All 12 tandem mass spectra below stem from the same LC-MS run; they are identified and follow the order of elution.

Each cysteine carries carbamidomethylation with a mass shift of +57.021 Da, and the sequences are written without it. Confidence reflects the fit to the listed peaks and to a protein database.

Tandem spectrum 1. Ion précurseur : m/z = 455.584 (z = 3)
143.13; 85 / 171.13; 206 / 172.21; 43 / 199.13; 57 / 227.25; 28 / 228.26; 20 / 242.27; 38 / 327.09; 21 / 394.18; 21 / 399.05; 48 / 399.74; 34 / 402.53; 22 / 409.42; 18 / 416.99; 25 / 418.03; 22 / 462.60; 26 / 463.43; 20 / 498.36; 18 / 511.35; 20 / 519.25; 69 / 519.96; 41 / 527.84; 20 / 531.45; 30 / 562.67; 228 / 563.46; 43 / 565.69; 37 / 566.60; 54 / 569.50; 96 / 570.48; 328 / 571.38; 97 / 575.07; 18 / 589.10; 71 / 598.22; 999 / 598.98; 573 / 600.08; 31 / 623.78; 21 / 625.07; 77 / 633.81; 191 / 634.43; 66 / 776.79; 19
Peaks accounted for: 402.53 y3+ +VKR, 462.60 y7++, 562.67 y9++ +SI, 598.22 y10++ +A, 633.81 y11++ +A, 171.13 b2+ +VA, 242.27 b3+ +A, 143.13 a2+
Proposed sequence: VAASIM(+15.99)NPYVKR
Confidence in the match: 0.99
Bond coverage: 5 of 11
Precursor neutral mass: 1363.730 Da
Residues the ladder does not order: S4-I5, M6-Y9, V10-R12

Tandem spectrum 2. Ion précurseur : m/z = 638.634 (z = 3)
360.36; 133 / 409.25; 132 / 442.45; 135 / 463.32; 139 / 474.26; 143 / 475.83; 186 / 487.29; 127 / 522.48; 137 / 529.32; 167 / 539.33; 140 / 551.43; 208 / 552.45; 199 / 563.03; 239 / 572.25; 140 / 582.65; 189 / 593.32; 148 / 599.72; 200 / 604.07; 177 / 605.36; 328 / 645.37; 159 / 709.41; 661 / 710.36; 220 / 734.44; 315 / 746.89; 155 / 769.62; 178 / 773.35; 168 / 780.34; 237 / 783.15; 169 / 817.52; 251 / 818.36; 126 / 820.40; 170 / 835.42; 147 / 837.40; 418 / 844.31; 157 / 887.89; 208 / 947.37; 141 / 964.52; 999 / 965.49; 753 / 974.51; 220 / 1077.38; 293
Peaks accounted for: 551.43 y4+, 709.41 y6+ +SA, 837.40 y7+ +Q, 605.36 b5+, 734.44 b6+ +E, 835.42 b7+ +T, 964.52 b8+ +E, 539.33 b9++ +I, 746.89 b13++, 817.52 b7-H2O+, 475.83 y8++ or y12+++, 710.36 y6+ iso1, 818.36 b7-H2O+ iso1, 965.49 b8+ iso1
Proposed sequence: REGFDETEIQSAEKM(+15.99)K
Confidence in the match: 0.99
Bond coverage: 8 of 15
Precursor neutral mass: 1912.880 Da
Residues the ladder does not order: R1-D5, S11-A12, K14-K16

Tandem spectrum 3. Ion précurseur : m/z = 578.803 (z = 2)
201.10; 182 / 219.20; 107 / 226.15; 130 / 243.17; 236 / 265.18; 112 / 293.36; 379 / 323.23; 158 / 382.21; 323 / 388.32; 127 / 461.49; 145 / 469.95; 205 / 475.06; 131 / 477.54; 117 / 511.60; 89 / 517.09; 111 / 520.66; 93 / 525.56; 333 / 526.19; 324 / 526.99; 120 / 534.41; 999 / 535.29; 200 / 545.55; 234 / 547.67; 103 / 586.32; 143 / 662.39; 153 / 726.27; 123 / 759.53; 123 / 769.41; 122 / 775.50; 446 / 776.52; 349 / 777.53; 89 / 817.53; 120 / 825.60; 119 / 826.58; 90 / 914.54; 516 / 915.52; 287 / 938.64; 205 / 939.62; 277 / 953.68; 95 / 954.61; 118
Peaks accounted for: 219.20 y2+ +EA, 382.21 y3+ +Y, 817.53 y7+, 914.54 y8+ +P, 243.17 b2+ +KN, 534.41 b5+ +PPP, 662.39 b6+ +Q, 775.50 b7+ +I, 388.32 b7++, 938.64 b8+ +Y, 469.95 b8++, 201.10 y2-H2O+, 226.15 b2-NH3+, 323.23 b3-NH3+, 535.29 b5+ iso1, 915.52 y8+ iso1
Proposed sequence: KNPPPQIYEA
Confidence in the match: 0.99
Bond coverage: 6 of 9
Protein: Defensin beta 136 (DEFB136, A0A8D0J6N0)
Location: 66-75
Precursor neutral mass: 1155.591 Da
Residues the ladder does not order: K1-N2, E9-A10

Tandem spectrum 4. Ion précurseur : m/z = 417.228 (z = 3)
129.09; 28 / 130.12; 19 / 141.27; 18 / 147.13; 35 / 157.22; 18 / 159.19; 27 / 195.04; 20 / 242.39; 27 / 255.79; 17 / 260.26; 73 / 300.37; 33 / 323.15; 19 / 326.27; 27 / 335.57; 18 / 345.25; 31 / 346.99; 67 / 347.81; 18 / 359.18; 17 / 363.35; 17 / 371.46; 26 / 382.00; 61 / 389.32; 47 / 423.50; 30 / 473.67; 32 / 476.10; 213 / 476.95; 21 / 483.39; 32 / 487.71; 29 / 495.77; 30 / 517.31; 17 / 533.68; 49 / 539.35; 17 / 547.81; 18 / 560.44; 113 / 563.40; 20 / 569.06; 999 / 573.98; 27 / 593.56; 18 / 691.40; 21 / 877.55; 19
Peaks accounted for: 147.13 y1+ +K, 260.26 y2+ +L, 389.32 y3+ +E, 517.31 y4+ +Q, 476.10 y7++ +RYN, 569.06 y8++ +W, 300.37 b2+ +IW, 495.77 b7++, 129.09 y1-H2O+, 159.19 imm W
Proposed sequence: IWRYNQELK
Confidence in the match: 0.99
Bond coverage: 6 of 8
Protein: Mitochondrial pyruvate carrier (MPC2, A0A8D0ING5)
Location: 114-122
Precursor neutral mass: 1248.662 Da
Residues the ladder does not order: R3-N5

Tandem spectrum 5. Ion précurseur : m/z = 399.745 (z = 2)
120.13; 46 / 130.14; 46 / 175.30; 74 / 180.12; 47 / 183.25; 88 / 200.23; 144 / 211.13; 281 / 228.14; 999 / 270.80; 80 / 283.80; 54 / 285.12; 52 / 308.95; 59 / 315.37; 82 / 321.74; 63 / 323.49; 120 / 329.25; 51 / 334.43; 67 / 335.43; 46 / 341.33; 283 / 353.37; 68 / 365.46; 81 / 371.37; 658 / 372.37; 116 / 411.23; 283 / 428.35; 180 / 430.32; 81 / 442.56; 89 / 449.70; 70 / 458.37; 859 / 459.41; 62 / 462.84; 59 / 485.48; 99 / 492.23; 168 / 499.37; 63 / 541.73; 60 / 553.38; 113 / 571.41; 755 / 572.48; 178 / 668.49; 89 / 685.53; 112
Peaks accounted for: 175.30 y1+ +R, 371.37 y3+ +PV, 458.37 y4+ +S, 571.41 y5+ +L, 685.53 y6+ +N, 228.14 b2+ +LN, 341.33 b3+ +L, 428.35 b4+ +S, 353.37 y3-H2O+, 668.49 y6-NH3+, 211.13 b2-NH3+, 411.23 b4-NH3+, 200.23 a2+, 372.37 y3+ iso1, 459.41 y4+ iso1, 572.48 y5+ iso1
Proposed sequence: LNLSPVR
Confidence in the match: 0.99
Bond coverage: 5 of 6
Precursor neutral mass: 797.475 Da
Residues the ladder does not order: P5-V6

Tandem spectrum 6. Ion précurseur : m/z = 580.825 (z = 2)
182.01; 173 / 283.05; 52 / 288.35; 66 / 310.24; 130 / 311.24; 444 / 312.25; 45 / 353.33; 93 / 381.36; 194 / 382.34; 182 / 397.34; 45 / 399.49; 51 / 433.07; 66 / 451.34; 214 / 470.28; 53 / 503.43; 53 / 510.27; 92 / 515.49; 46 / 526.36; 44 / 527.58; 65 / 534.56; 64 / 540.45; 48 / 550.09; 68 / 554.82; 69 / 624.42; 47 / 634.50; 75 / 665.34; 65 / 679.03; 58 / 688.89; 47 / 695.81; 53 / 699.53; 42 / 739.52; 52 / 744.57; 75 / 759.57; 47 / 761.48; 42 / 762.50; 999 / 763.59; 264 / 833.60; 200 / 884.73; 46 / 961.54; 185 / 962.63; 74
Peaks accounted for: 288.35 y2+ +LR, 451.34 y3+ +Y, 665.34 y5+ +TI, 762.50 y6+ +P, 833.60 y7+ +A, 961.54 y8+ +Q, 744.57 y6-H2O+, 182.01 b2-H2O+, 310.24 b3-H2O+, 311.24 b3-NH3+, 381.36 b4-H2O+, 763.59 y6+ iso1, 962.63 y8+ iso1
Proposed sequence: QAQAPTIYLR
Confidence in the match: 0.99
Bond coverage: 6 of 9
Precursor neutral mass: 1159.635 Da
Residues the ladder does not order: Q1-A2, T6-I7, L9-R10

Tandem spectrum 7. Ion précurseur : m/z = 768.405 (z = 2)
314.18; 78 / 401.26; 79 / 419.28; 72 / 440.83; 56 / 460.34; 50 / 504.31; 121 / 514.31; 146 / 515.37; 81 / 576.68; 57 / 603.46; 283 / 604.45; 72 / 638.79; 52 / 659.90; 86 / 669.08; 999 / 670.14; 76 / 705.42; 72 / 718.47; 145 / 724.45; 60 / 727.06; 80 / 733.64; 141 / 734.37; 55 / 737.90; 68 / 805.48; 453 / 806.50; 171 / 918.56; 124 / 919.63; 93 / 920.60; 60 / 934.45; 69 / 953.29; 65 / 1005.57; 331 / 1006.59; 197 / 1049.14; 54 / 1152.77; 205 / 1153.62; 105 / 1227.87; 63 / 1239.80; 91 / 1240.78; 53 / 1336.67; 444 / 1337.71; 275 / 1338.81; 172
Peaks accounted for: 504.31 y4+, 603.46 y5+ +V, 718.47 y6+ +D, 805.48 y7+ +S, 918.56 y8+ +I, 1005.57 y9+ +S, 1152.77 y10+ +F, 1239.80 y11+ +S, 1336.67 y12+ +P, 669.08 y12++, 659.90 y12-H2O++, 514.31 b5-NH3+, 604.45 y5+ iso1, 806.50 y7+ iso1, 919.63 y8+ iso1, 1006.59 y9+ iso1, 1153.62 y10+ iso1, 1240.78 y11+ iso1, 1337.71 y12+ iso1
Proposed sequence: AKPSFSISDVETVR
Confidence in the match: 0.99
Bond coverage: 9 of 13
Precursor neutral mass: 1534.795 Da
Residues the ladder does not order: A1-K2, E11-R14

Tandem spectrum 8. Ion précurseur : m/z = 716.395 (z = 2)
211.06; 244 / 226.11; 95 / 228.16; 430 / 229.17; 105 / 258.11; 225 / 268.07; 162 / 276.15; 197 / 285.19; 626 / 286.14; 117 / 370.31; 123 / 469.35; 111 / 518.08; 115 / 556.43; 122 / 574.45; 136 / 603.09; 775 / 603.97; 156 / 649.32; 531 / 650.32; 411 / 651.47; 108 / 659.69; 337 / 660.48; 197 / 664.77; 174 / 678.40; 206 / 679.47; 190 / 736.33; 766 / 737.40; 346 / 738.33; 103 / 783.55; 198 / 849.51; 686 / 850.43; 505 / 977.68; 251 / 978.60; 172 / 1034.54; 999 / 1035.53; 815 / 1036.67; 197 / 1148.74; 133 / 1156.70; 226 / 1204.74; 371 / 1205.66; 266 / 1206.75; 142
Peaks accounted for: 276.15 y2+ +EK, 649.32 y5+ +PFE, 736.33 y6+ +S, 849.51 y7+ +I, 977.68 y8+ +K, 1034.54 y9+ +G, 518.08 y9++, 574.45 y10++ +I, 1204.74 y11+ +G, 603.09 y11++, 659.69 y12++ +L, 228.16 b2+ +NL, 285.19 b3+ +G, 783.55 b8+, 1156.70 b11+ +PFE, 258.11 y2-H2O+, 211.06 b2-NH3+, 268.07 b3-NH3+, 678.40 b7-H2O+, 370.31 a4+, 737.40 y6+ iso1, 978.60 y8+ iso1, 1035.53 y9+ iso1, 1205.66 y11+ iso1
Proposed sequence: NLGIGKISPFEEK
Confidence in the match: 0.99
Bond coverage: 9 of 12
Precursor neutral mass: 1430.775 Da
Residues the ladder does not order: P9-E11, E12-K13

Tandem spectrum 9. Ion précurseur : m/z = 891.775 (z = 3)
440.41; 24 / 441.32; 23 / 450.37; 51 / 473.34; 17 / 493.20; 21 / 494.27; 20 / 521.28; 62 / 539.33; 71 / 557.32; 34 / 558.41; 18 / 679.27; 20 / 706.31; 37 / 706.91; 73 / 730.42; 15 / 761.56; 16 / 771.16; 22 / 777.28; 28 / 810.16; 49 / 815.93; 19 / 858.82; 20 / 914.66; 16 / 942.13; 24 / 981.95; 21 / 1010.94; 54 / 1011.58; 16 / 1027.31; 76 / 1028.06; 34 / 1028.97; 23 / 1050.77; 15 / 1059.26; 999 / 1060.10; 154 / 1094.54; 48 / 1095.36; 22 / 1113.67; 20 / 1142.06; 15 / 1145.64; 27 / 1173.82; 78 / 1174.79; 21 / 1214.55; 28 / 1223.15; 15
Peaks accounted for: 981.95 y16++, 1059.26 y18++ +PG, 1094.54 y19++ +A, 1173.82 y21++ +GT, 557.32 b6+, 539.33 b6-H2O+
Proposed sequence: EVVGTAPGPVFM(+15.99)DSENLVQVRPCR
Confidence in the match: 0.90
Bond coverage: 4 of 23
Precursor neutral mass: 2672.303 Da
Residues the ladder does not order: E1-V3, G4-T5, P7-G8, P9-R24

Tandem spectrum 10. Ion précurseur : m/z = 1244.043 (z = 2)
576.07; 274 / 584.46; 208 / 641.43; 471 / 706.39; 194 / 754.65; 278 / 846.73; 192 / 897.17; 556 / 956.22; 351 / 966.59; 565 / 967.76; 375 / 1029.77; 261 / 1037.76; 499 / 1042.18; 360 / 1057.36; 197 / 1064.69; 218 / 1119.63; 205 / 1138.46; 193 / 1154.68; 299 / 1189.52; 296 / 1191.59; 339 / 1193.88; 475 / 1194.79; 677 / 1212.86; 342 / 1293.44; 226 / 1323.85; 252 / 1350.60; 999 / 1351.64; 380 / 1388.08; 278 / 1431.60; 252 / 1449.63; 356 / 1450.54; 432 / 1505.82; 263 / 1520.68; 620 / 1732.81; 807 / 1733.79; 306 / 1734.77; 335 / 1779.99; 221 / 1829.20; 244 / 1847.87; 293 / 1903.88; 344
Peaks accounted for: 584.46 y5+, 641.43 y6+ +G, 754.65 y7+ +I, 966.59 y9+ +PD, 1037.76 y10+ +A, 1193.88 y12+ +GV, 1388.08 y14+ +GH, 956.22 y18++, 1450.54 b13+, 1903.88 b18+, 967.76 y9+ iso1
Proposed sequence: CGDDEDCFTGHGVAPDIGPIINK
Confidence in the match: 0.90
Bond coverage: 8 of 22
Protein: Sperm acrosome associated 4 (SPACA4, D5K890)
Location: 41-63
Precursor neutral mass: 2486.071 Da
Residues the ladder does not order: C1-E5, D6-T9, G10-H11, G12-V13, P15-D16, P19-K23

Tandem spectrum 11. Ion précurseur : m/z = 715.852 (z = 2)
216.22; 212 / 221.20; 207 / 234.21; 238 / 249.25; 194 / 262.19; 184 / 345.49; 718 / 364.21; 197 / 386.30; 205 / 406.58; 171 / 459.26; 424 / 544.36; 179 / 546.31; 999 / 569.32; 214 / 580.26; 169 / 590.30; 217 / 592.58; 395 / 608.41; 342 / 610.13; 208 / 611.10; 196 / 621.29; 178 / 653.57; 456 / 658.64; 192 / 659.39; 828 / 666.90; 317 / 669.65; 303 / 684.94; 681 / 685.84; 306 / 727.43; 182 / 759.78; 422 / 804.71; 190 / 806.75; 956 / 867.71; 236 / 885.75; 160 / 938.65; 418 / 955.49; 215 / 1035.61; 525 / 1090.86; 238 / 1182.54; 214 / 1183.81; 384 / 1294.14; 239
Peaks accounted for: 345.49 y3+ +PTK, 459.26 y4+ +N, 546.31 y5+ +S, 659.39 y6+ +L, 806.75 y7+ +F, 1035.61 y9+ +DN, 1182.54 y10+ +F, 249.25 b2+ +FT, 1183.81 b10+, 608.41 b5-NH3+, 955.49 b8-NH3+, 221.20 a2+
Proposed sequence: FTFDNFLSNPTK
Confidence in the match: 0.99
Bond coverage: 8 of 11
Precursor neutral mass: 1429.689 Da
Residues the ladder does not order: F1-T2, D4-N5, T11-K12

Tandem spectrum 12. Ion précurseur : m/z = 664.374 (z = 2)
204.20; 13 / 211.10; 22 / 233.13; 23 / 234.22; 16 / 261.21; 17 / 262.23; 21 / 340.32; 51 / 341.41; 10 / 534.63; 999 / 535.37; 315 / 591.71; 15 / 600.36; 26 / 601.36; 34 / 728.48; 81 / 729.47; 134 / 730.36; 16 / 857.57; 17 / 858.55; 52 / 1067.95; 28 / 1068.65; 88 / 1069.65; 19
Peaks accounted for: 204.20 y2+ +GK, 728.48 y6+, 534.63 y9++ +PLE, 261.21 b2+ +FL, 600.36 b5+ +PLE, 340.32 b3-H2O+, 233.13 a2+
Proposed sequence: FLPLEPWQIGK
Confidence in the match: 0.90
Bond coverage: 3 of 10
Protein: D-dopachrome decarboxylase (DDT, A0A8W4FG18)
Location: 100-110
Precursor neutral mass: 1326.733 Da
Residues the ladder does not order: F1-L2, P3-E5, P6-I9, G10-K11

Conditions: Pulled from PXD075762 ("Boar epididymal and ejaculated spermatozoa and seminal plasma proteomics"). The sample analysed here came from Sus scrofa domesticus. Conditions of this sample: strain: Pietrain; material: epididymal spermatozoa; health: mature fertile; fraction: gel band 19; extract: SDS extraction, SDS-PAGE in-gel tryptic digest. enzyme=trypsin. MS instrument: LTQ Orbitrap Velos | fragmentation: CID. The fragment scans are low resolution (about ±0.5 m/z).